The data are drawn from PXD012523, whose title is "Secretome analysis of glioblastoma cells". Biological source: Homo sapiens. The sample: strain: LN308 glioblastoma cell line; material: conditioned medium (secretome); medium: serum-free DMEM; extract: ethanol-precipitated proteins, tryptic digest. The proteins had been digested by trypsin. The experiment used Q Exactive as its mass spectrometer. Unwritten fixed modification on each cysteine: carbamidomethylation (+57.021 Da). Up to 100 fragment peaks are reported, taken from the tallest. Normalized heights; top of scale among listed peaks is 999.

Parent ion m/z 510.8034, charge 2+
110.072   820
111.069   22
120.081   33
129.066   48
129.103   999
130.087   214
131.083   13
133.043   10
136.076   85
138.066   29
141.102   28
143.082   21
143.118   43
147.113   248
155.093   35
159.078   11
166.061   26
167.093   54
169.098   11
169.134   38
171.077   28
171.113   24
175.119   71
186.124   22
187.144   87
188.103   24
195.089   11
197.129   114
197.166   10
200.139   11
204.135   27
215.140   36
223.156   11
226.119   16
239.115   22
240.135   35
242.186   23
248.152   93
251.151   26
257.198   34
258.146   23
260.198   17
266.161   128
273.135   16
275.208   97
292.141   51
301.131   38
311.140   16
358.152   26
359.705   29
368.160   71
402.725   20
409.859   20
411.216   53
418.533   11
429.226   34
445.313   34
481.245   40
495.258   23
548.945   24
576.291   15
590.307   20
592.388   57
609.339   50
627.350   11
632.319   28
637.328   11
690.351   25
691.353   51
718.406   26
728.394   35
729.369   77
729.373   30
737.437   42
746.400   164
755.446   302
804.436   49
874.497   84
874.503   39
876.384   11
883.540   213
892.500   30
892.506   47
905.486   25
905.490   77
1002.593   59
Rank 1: HKYFGLKK [very high, 99%]
PTMs: none; Chemical formula: C50H77N13O10; Monoisotopic mass: 1019.5916 Da; Precursor error: +0.6 ppm; Bond coverage: 6 of 7; Species: Homo sapiens
Matched peaks: imm. H (110.072) | imm. F (120.081) | y(1)-H2O (129.103) | y(1)-NH3 (130.087) | imm. Y (136.076) | int(GL-CO) (143.118) | y(1) (147.113) | int(GL) (171.113) | int(LK) (242.186) | b(2)-H2O (248.152) | y(2)-H2O (257.198) | b(2) (266.161) | y(2) (275.208) | int(YF) (311.140) | int(YFG) (368.160) | b(3)-H2O (411.216) | b(3) (429.226) | y(4) (445.313) | int(YFGL) (481.245) | b(4) (576.291) | y(5) (592.388) | a(6) (718.406) | b(6)-H2O (728.394) | b(6)-NH3 (729.373) | b(6) (746.400) | y(6) (755.446) | b(7) (874.497) | y(7) (883.540)